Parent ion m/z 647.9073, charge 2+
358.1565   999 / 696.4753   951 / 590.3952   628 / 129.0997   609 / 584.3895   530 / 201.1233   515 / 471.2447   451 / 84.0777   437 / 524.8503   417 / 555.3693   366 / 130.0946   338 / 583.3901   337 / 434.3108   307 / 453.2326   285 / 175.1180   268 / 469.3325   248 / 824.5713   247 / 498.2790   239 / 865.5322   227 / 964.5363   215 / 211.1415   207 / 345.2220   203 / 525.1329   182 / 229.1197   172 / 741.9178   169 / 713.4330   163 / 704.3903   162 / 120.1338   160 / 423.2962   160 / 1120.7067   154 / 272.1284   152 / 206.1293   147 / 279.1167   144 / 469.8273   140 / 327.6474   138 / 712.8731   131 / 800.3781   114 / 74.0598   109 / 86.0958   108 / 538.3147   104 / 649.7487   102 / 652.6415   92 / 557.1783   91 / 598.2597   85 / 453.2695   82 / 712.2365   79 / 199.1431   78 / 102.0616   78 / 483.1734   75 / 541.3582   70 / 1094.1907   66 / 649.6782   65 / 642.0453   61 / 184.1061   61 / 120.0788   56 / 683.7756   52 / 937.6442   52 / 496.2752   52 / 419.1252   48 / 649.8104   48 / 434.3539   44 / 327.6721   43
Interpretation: DLEIKIPIVVR [0.99]
Calculated monoisotopic mass: 1293.8020 Da | Precursor error: -1.5 ppm | Residues whose order the peaks leave open: P7-V10
Peak identities:
y1	175.1180
y5	583.3901
y6	696.4753
y7	824.5713
y8	937.6442
y8++	469.3325
y10++	590.3952
b2	229.1197
b3	358.1565
b4	471.2447
b10	1120.7067
y9-H2O++	524.8503
b4-H2O	453.2326
b8-NH3++	453.2695
a2	201.1233
VV internal	199.1431
IPIV internal	423.2962
imm L/I	86.0958

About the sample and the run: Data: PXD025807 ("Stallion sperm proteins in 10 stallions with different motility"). This one is from Equus caballus. Conditions of this sample: material: spermatozoa; method: reversed-phase UHPLC, positive ESI, Q-TOF, auto MS/MS, label-free. Digestion enzyme: trypsin. Ion dissociation was performed by CID.